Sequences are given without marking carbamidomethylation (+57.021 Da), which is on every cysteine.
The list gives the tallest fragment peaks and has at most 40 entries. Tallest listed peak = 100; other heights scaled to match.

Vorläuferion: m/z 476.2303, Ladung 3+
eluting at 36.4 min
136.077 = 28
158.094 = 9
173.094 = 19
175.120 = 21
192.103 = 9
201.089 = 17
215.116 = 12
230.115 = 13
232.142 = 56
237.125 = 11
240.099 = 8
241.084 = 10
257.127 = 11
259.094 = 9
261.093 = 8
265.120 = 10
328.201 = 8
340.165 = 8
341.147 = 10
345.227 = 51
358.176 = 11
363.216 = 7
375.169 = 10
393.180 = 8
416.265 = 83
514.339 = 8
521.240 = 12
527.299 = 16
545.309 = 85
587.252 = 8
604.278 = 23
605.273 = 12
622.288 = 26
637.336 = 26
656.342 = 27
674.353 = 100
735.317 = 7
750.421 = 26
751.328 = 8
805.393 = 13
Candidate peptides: {"YTQQTMEEALGR": 0.99}
Modified residues: none
Chemical formula: C59H95N17O22S
Precursor error: +9.3 ppm
Share of listed intensity explained: 86%
Bonds covered: 10 of 11
Organism: Homo sapiens
Order not shown by the fragments: Y1-T2
Peak identities: y1 175.120; y2 232.142; y3 345.227; y4 416.265; y5 545.309; y6 674.353; y7 805.393; b2 265.120; b3 393.180; b4 521.240; b5 622.288; y1-NH3 158.094; y2-NH3 215.116; y3-NH3 328.201; y5-H2O 527.299; y6-H2O 656.342; b3-H2O 375.169; b5-H2O 604.278; b6-H2O 735.317; a2 237.125; EA-CO internal 173.094; EA internal 201.089; TQ internal 230.115; EE-H2O internal 241.084; QQ internal 257.127; EE internal 259.094; ME internal 261.093; TQQ-H2O internal 340.165; TQQ internal 358.176; Y immonium 136.077

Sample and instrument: Species sampled: Homo sapiens. The digesting enzyme was trypsin. Dissociation method: HCD.